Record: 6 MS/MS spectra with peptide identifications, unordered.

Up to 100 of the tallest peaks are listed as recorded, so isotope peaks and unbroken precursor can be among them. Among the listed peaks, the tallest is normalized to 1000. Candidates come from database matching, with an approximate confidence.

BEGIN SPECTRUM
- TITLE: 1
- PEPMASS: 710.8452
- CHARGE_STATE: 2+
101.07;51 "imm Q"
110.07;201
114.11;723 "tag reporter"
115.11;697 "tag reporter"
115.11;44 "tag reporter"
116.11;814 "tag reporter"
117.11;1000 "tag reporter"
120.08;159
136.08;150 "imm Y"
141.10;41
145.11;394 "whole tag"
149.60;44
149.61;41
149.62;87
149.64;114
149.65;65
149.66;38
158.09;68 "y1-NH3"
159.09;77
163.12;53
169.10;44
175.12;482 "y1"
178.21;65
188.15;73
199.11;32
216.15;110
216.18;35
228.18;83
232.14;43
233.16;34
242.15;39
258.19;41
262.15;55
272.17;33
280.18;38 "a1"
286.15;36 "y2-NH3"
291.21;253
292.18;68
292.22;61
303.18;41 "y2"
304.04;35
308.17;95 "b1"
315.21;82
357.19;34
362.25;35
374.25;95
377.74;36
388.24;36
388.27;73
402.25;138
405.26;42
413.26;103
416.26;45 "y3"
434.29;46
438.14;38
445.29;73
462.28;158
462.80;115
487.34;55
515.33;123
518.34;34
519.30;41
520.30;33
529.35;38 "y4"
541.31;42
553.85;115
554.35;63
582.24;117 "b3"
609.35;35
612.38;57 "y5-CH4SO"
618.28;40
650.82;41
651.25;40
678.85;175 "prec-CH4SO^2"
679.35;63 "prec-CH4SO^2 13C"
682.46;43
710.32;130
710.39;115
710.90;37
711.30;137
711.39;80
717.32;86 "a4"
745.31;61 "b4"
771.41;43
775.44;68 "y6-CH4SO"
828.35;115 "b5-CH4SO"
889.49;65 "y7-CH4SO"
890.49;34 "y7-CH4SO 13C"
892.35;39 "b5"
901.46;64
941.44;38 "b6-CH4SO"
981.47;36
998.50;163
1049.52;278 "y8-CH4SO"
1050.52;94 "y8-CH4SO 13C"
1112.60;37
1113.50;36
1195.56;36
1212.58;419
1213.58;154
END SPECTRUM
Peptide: [iTRAQ4plex]-YC[Carbamidomethyl]NYM[Oxidation]ILQR
Confidence in the match: confident
Mods: an iTRAQ 4-plex tag on the N-terminus, carbamidomethylation on C2 and oxidation on M5 | Theoretical neutral mass: 1419.6761 Da | Precursor mass error: -0.2 ppm

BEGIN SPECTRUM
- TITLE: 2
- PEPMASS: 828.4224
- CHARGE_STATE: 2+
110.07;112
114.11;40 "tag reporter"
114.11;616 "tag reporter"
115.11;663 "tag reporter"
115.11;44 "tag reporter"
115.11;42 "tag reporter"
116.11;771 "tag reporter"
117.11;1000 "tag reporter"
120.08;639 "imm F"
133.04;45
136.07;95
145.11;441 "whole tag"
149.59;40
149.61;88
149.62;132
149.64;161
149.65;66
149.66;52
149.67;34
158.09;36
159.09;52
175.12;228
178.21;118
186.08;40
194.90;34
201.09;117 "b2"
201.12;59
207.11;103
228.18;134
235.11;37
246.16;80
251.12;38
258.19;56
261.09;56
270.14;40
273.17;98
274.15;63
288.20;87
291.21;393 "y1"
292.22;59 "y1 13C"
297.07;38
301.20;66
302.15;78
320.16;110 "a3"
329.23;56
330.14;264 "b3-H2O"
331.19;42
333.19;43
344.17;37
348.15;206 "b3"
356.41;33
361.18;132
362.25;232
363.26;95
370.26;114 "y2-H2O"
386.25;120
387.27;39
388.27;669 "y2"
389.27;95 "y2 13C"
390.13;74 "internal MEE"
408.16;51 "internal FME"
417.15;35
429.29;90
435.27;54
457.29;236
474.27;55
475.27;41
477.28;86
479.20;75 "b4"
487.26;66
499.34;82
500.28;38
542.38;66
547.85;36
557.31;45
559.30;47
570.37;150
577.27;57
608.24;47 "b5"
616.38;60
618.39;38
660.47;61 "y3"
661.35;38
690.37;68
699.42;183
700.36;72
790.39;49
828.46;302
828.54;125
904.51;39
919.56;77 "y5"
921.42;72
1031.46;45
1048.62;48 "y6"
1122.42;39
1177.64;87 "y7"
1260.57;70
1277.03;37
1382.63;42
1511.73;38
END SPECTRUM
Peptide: [Acetyl]-ASFMEEMQK[iTRAQ4plex]PK[iTRAQ4plex]
Confidence in the match: confident
Mods: acetylation on the N-terminus, an iTRAQ 4-plex tag on K9 and an iTRAQ 4-plex tag on K11 | Theoretical neutral mass: 1654.8302 Da | Precursor mass error: +0.0 ppm

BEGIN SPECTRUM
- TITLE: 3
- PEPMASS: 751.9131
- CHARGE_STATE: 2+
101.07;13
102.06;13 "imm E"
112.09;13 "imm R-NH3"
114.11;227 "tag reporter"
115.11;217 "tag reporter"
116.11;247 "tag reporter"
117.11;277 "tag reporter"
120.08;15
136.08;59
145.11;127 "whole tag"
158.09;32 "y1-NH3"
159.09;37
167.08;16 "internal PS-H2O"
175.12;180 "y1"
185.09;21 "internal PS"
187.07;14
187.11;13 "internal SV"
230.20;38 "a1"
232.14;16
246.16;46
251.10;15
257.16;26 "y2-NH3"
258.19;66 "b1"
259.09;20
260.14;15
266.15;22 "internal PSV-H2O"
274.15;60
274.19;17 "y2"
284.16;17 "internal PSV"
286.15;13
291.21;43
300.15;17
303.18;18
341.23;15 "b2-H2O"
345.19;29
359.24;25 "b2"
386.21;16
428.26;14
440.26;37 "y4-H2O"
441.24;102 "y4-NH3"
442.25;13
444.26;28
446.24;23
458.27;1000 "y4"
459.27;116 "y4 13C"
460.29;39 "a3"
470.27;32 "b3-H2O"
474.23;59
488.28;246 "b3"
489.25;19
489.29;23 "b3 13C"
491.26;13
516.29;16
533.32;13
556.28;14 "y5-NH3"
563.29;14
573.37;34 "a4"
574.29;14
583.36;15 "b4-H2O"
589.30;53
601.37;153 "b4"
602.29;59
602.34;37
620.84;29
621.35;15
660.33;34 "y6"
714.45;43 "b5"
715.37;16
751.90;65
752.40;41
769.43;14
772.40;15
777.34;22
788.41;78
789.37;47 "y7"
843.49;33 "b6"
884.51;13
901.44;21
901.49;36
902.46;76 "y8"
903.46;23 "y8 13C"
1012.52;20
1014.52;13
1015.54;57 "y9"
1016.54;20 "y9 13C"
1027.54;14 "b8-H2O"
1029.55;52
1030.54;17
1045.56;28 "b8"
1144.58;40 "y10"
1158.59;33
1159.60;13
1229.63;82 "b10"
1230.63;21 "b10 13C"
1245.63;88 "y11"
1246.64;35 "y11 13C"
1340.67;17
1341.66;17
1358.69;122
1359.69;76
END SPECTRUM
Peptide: [iTRAQ4plex]-LTELLESDPSVR
Confidence in the match: confident
Mods: an iTRAQ 4-plex tag on the N-terminus | Theoretical neutral mass: 1501.8110 Da | Precursor mass error: +0.4 ppm

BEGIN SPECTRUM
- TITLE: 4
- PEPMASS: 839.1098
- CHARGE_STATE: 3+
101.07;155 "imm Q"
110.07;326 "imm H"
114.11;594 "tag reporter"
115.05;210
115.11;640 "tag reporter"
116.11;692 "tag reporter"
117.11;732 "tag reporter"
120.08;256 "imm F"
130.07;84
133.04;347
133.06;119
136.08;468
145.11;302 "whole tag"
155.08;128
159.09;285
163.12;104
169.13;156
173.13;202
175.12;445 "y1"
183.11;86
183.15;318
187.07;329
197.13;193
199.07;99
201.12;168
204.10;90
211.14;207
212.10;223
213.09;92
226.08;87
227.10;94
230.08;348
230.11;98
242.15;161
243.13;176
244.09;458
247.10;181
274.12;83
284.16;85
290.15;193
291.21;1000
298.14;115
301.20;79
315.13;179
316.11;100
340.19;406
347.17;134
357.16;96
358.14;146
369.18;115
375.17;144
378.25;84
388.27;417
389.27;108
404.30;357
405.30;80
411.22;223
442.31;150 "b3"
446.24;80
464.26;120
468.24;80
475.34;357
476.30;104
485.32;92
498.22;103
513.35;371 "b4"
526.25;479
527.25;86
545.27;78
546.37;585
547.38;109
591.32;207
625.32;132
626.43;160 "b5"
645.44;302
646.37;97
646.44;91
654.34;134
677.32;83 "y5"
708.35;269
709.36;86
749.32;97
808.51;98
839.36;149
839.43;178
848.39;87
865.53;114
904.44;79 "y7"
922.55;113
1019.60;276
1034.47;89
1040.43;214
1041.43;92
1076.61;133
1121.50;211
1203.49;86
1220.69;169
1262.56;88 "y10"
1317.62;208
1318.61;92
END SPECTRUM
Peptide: [iTRAQ4plex]-LAIALQDSAIINEDNLSMFHR
Confidence in the match: probable
Mods: an iTRAQ 4-plex tag on the N-terminus | Theoretical neutral mass: 2514.3022 Da | Precursor mass error: +2.1 ppm

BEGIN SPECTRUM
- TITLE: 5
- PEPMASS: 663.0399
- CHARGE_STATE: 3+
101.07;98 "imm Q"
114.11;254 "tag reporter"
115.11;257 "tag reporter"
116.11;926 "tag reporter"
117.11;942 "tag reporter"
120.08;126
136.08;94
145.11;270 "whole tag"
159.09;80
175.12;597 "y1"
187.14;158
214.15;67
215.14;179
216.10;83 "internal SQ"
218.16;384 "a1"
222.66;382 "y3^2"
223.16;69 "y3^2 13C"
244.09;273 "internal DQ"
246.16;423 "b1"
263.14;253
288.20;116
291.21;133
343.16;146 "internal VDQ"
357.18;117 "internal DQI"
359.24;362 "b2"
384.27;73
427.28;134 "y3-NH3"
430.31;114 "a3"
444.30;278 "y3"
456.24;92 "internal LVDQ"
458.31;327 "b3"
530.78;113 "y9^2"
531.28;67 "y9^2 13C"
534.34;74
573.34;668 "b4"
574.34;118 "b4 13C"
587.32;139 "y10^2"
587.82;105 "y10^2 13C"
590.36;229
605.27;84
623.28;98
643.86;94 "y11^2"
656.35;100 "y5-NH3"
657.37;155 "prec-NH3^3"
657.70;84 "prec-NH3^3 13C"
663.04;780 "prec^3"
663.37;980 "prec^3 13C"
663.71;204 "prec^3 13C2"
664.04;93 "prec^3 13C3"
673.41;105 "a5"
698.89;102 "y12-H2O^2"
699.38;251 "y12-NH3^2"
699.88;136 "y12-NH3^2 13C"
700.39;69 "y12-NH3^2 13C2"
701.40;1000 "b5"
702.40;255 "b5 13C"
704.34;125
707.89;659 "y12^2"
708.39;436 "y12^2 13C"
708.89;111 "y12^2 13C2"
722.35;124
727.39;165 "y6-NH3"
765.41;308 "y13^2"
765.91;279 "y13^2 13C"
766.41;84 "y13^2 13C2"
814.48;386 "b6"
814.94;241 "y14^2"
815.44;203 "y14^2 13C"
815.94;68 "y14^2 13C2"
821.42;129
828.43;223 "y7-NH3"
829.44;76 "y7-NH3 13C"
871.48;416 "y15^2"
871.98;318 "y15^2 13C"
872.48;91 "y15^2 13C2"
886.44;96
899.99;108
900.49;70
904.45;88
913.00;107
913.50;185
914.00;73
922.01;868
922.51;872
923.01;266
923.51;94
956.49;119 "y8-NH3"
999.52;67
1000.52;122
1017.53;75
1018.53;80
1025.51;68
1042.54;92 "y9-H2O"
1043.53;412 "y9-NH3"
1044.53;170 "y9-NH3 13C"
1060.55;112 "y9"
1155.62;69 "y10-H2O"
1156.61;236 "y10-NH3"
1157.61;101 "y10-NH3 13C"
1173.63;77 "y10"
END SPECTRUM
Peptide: [iTRAQ4plex]-TLVDQILSQTANDLRR
Confidence in the match: confident
Mods: an iTRAQ 4-plex tag on the N-terminus | Theoretical neutral mass: 1986.0980 Da | Precursor mass error: -0.1 ppm

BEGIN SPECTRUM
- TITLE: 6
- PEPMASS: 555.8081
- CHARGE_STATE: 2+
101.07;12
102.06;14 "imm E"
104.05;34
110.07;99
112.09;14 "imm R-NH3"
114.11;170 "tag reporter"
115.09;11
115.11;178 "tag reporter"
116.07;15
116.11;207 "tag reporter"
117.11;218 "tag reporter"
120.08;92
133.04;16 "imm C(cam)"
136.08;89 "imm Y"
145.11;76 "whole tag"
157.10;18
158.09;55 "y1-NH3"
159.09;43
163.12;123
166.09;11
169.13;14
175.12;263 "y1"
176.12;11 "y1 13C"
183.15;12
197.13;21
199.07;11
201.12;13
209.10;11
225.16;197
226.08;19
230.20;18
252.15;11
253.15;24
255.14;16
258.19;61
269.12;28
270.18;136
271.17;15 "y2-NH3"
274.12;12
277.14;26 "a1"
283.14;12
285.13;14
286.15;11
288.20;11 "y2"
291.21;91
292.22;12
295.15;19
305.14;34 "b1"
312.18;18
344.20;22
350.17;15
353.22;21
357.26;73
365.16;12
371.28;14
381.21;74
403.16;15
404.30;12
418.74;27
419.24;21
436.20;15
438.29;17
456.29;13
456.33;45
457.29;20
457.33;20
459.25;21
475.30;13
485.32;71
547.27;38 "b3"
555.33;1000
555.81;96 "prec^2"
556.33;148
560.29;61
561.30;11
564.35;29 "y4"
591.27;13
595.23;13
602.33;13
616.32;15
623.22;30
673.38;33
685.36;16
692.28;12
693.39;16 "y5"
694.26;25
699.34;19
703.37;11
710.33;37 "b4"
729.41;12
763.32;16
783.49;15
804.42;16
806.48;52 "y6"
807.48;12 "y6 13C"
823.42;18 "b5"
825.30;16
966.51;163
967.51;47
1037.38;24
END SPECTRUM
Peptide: [iTRAQ4plex]-C[Carbamidomethyl]LEYLLR
Confidence in the match: confident
Mods: an iTRAQ 4-plex tag on the N-terminus and carbamidomethylation on C1 | Theoretical neutral mass: 1109.6025 Da | Precursor mass error: -0.8 ppm

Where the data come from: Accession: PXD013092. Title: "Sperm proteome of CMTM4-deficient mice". The origin of the sample is Mus musculus. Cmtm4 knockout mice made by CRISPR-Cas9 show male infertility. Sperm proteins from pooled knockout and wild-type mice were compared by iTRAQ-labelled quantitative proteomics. Pooled sperm proteins reduced with DTT, alkylated with iodoacetamide, trypsin digested overnight, iTRAQ labelled; analysed on a Q Exactive. Protein cleavage by trypsin. The instrument used was Q Exactive.